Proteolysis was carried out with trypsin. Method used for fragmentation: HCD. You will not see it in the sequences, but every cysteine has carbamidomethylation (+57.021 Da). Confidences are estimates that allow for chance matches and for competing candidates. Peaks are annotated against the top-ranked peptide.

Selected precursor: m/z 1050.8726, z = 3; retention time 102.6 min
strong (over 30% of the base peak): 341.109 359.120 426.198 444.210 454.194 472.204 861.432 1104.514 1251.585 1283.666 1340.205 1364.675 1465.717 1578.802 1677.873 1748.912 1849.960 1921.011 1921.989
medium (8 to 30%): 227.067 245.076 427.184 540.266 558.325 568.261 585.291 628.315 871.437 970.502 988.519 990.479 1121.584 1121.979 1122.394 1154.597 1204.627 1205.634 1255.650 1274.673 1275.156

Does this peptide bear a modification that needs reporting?
No, there is none to report.

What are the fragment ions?
1283.666 (y(24)(2+)); 359.120 (b(3)); 1251.585 (y(11)); 1465.717 (y(13)); 861.432 (y(8)); 1578.802 (y(14)); 341.109 (b(3)-H2O); 472.204 (b(4)); 1104.514 (y(10)); 1677.873 (y(15)); 1340.205 (y(25)(2+)); 444.210 (a(4)); 1921.011 (y(18)); 1849.960 (y(17)); 1364.675 (y(12)); 1748.912 (y(16)); 454.194 (b(4)-H2O); 990.479 (y(9)); 1275.156 (y(24)-NH3(2+)); 585.291 (b(5)); 1204.627 (y(22)(2+)); 227.067 (b(2)-H2O); 245.076 (b(2)); 568.261 (b(5)-NH3)

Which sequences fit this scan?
{"EDNLLGTTCLIATAVITLFNEPSAEDSKK": "confident"}

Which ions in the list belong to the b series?
b2, b3, b4 and b5.